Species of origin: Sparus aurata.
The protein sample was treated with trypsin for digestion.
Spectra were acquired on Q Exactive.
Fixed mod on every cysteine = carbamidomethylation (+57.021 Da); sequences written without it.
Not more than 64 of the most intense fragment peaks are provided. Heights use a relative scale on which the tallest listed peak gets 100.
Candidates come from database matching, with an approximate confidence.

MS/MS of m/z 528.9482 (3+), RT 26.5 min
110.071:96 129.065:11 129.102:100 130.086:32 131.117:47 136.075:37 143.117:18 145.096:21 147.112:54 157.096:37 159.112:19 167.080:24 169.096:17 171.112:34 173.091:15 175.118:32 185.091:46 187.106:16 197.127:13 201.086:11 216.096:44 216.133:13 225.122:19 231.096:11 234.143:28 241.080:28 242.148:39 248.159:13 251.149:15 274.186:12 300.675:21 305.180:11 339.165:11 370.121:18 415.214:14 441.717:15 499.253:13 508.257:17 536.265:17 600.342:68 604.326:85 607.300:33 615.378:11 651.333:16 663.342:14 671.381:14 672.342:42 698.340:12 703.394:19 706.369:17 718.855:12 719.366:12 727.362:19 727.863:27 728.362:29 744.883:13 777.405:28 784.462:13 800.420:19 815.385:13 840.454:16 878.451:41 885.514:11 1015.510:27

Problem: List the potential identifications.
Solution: IQSQIHTAVAGSSASK
Reliability: 99%
Next best: none

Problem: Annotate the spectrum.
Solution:
H immonium: 110.071
y1-H2O: 129.102
y1-NH3: 130.086
y1: 147.112
int. AGS: 216.096
y2-H2O: 216.133
b2-NH3: 225.122
y2: 234.143
b2: 242.148
y3: 305.180
y11-H2O++: 499.253
y11++: 508.257
y6: 536.265
y7: 607.300
y14-H2O++: 663.342
y14++: 672.342
y8: 706.369
y15-H2O++: 727.362
y15-NH3++: 727.863
y15-NH3++ isotope: 728.362
y9: 777.405
y10: 878.451
y11: 1015.510

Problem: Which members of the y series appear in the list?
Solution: y1, y2, y3, y6, y7, y8, y9, y10, y11 and y14.

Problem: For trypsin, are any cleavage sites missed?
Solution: No, none.

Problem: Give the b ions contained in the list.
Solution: b2.

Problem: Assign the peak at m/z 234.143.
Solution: The annotation at m/z 234.143 is y2, which stands for the last 2 residues (SK), charge 1+.